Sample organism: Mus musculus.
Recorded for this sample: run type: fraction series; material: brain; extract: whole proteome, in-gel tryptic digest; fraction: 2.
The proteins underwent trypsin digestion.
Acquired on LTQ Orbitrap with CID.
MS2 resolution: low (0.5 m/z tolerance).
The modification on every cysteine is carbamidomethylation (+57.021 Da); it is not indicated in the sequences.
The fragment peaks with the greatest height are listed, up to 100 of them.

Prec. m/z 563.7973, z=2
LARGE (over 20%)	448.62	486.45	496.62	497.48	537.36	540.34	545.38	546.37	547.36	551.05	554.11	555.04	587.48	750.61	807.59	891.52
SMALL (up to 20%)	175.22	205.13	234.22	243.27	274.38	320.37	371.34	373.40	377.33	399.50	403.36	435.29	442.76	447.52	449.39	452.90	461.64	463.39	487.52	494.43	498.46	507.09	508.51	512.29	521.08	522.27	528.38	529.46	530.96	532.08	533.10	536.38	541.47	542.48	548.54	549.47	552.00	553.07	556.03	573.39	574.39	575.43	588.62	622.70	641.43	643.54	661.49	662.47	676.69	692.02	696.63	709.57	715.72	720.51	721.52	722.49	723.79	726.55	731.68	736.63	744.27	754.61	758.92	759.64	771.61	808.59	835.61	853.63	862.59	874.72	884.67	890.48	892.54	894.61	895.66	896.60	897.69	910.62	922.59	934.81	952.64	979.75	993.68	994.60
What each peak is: 175.22 [y1], 274.38 [y2], 373.40 [y3], 486.45 [y4], 587.48 [y5], 750.61 [y6], 807.59 [y7], 922.59 [y8], 979.75 [y9], 205.13 [b2], 320.37 [b3], 377.33 [b4], 540.34 [b5], 641.43 [b6], 853.63 [b8], 952.64 [b9], 522.27 [b5-H2O], 555.04 [p-H2O++], 487.52 [y4 iso1], 541.47 [b5 iso1], 588.62 [y5 iso1], 808.59 [y7 iso1]
Assignment: FGDGYTIVVR (confidence 99%)
Modifications: none | Matched intensity: 26% | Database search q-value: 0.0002 | Protein: Phospholipid-transporting ATPase ABCA1 (Abca1, P41233) | Species: Mus musculus | Residues whose order the peaks leave open: none